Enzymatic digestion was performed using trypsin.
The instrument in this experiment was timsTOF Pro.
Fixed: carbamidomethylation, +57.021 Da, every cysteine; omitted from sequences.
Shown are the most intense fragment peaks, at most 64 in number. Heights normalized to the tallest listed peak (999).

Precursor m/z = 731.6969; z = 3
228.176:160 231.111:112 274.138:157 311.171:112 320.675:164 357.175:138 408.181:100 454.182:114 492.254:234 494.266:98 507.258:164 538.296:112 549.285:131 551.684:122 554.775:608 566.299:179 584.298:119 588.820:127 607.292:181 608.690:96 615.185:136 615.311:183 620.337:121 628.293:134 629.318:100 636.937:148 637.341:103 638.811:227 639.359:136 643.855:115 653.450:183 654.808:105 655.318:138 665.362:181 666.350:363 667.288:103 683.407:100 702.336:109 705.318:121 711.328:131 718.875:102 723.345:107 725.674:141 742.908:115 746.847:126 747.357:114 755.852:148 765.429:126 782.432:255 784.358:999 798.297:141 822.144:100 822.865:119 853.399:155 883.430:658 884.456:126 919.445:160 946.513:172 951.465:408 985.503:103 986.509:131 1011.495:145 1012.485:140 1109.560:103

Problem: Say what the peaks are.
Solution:
y4	492.254
y5	655.318
y6	784.358
y7	883.430
y8	1011.495
y9++	554.775
y13++	755.852
b3	357.175
b5	584.298
b7	782.432
y13-H2O++	746.847
y13-NH3++	747.357
b5-H2O	566.299
b6-H2O	665.362
b6-NH3	666.350
b7-NH3	765.429

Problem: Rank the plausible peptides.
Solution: ENINLVVSDTPQVEYPGYR [near certain]

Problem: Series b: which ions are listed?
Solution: b3, b5 and b7.